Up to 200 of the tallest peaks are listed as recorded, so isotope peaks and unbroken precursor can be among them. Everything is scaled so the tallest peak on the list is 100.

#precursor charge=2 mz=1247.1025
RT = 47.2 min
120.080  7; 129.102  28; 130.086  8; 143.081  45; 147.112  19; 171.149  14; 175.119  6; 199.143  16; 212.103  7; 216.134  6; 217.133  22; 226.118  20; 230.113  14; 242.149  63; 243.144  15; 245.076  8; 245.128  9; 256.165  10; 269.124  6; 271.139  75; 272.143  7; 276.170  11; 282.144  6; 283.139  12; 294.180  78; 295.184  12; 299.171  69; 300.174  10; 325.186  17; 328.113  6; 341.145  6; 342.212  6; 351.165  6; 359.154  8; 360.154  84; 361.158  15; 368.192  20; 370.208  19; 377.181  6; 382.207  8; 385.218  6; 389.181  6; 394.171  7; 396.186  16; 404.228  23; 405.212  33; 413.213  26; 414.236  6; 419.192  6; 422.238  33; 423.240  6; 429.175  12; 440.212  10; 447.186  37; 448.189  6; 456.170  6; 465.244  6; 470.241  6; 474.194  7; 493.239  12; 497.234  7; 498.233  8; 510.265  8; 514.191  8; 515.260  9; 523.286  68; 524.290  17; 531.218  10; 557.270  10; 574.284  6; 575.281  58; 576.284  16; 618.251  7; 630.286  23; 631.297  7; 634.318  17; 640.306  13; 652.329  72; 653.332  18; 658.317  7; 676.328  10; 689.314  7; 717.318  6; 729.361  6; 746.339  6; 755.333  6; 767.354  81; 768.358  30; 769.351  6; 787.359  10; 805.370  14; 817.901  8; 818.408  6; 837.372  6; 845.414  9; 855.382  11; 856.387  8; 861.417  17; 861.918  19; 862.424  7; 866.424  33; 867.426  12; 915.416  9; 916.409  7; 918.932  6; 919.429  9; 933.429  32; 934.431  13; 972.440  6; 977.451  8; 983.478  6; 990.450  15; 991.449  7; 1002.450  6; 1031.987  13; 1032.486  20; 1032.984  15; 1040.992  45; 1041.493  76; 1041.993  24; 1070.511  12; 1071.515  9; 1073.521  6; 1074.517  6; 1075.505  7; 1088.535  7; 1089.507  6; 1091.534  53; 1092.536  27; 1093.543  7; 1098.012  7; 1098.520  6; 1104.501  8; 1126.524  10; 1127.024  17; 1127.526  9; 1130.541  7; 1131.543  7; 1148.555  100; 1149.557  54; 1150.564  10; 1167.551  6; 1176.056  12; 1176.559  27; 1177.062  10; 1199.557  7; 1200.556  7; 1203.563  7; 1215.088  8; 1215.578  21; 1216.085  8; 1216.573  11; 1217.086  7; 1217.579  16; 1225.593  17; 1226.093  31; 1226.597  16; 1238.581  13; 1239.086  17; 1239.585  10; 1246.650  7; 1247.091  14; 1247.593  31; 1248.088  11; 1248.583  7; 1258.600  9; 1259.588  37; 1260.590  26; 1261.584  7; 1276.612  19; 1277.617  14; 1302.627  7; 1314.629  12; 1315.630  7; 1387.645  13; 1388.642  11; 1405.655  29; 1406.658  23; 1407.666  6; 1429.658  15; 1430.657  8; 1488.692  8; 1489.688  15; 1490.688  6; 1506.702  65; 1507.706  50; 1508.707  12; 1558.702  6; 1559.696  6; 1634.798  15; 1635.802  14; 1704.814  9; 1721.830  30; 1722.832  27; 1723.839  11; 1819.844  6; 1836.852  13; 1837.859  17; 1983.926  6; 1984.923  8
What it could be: {"[Carbamyl]-VVGNPFDSKTEQGPQVDETQFK": 0.99}
Precursor error: +3.4 ppm; Explained intensity: 80%; From protein: Aldehyde dehydrogenase, mitochondrial (ALDH2, P05091); Position in protein: 347-368; Taxon: Homo sapiens
Labelled peaks:
* 120.080 = immonium F
* 129.102 = y1-H2O
* 130.086 = y1-NH3
* 143.081 = b1
* 147.112 = y1
* 212.103 = internal NP
* 216.134 = internal SK
* 217.133 = internal PF-CO
* 226.118 = internal PQ
* 230.113 = internal TQ
* 242.149 = b2
* 245.076 = internal DE
* 245.128 = internal PF
* 269.124 = internal GNP
* 271.139 = internal VGN
* 272.143 = internal VGN isotope
* 276.170 = y2-H2O
* 283.139 = internal QGP
* 294.180 = y2
* 295.184 = y2 isotope
* 299.171 = b3
* 300.174 = b3 isotope
* 325.186 = internal PQV
* 341.145 = internal TEQ-H2O
* 359.154 = internal TEQ
* 360.154 = internal PFD
* 361.158 = internal PFD isotope
* 368.192 = internal VGNP
* 377.181 = internal TQF
* 382.207 = internal GPQV
* 385.218 = a4
* 396.186 = b4-NH3
* 404.228 = y3-H2O
* 405.212 = y3-NH3
* 413.213 = b4
* 422.238 = y3
* 423.240 = y3 isotope
* 440.212 = internal PQVD
* 447.186 = internal PFDS
* 448.189 = internal PFDS isotope
* 474.194 = internal NPFD
* 493.239 = b5-NH3
* 510.265 = b5
* 523.286 = y4
* 524.290 = y4 isotope
* 575.281 = internal PFDSK
* 576.284 = internal PFDSK isotope
* 634.318 = y5-H2O
* 640.306 = b6-NH3
* 652.329 = y5
* 653.332 = y5 isotope
* 676.328 = internal PFDSKT
* 755.333 = b7-NH3
* 767.354 = y6
* 768.358 = y6 isotope
* 817.901 = y14²⁺
* 818.408 = y14²⁺ isotope
* 861.417 = y15²⁺
* 861.918 = y15²⁺ isotope
* 862.424 = y15²⁺ 2nd isotope
* 866.424 = y7
* 867.426 = y7 isotope
* 918.932 = y16²⁺
* 919.429 = y16²⁺ isotope
* 977.451 = y8-NH3
* 1031.987 = y18-H2O²⁺
* 1032.486 = y18-NH3²⁺
* 1032.984 = y18-NH3²⁺ isotope
* 1040.992 = y18²⁺
* 1041.493 = y18²⁺ isotope
* 1041.993 = y18²⁺ 2nd isotope
* 1073.521 = y9-H2O
* 1074.517 = y9-NH3
* 1088.535 = b10
* 1089.507 = y19-NH3²⁺
* 1091.534 = y9
* 1092.536 = y9 isotope
* 1093.543 = y9 2nd isotope
* 1098.012 = y19²⁺
* 1098.520 = y19²⁺ isotope
* 1126.524 = y20²⁺
* 1127.024 = y20²⁺ isotope
* 1127.526 = y20²⁺ 2nd isotope
* 1130.541 = y10-H2O
* 1131.543 = y10-H2O isotope
* 1148.555 = y10
* 1149.557 = y10 isotope
* 1150.564 = y10 2nd isotope
* 1167.551 = y21-NH3²⁺
* 1176.056 = y21²⁺
* 1176.559 = y21²⁺ isotope
* 1177.062 = y21²⁺ 2nd isotope
* 1199.557 = b11-H2O
* 1200.556 = b11-NH3
* 1217.579 = b11
* 1238.581 = precursor-NH3²⁺
* 1239.086 = precursor-NH3²⁺ isotope
* 1239.585 = precursor-NH3²⁺ 2nd isotope
* 1247.091 = precursor²⁺
* 1247.593 = precursor²⁺ isotope
* 1248.088 = precursor²⁺ 2nd isotope
* 1248.583 = precursor²⁺ 3rd isotope
* 1258.600 = y11-H2O
* 1259.588 = y11-NH3
* 1260.590 = y11-NH3 isotope
* 1261.584 = y11-NH3 2nd isotope
* 1276.612 = y11
* 1277.617 = y11 isotope
* 1387.645 = y12-H2O
* 1388.642 = y12-H2O isotope
* 1405.655 = y12
* 1406.658 = y12 isotope
* 1407.666 = y12 2nd isotope
* 1488.692 = y13-H2O
* 1489.688 = y13-NH3
* 1490.688 = y13-NH3 isotope
* 1506.702 = y13
* 1507.706 = y13 isotope
* 1508.707 = y13 2nd isotope
* 1634.798 = y14
* 1635.802 = y14 isotope
* 1704.814 = y15-NH3
* 1721.830 = y15
* 1722.832 = y15 isotope
* 1723.839 = y15 2nd isotope
* 1819.844 = y16-NH3
* 1836.852 = y16
* 1837.859 = y16 isotope
* 1983.926 = y17
* 1984.923 = y17 isotope

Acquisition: The analysed material came from Homo sapiens. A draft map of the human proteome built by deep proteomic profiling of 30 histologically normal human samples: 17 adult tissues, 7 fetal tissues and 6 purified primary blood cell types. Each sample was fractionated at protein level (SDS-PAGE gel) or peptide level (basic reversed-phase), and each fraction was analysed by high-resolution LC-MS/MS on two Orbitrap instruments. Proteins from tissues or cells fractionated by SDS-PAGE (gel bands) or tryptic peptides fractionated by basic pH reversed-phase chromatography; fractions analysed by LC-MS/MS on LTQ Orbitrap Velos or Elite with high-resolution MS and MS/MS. Conditions of this sample: clinical group: histologically normal; time: fetal; material: testis; extract: basic reversed-phase peptide fractionation; method: basic reversed-phase fractionation, LTQ Orbitrap Elite; fraction: 14. Digested with trypsin. The spectra were recorded with HCD fragmentation.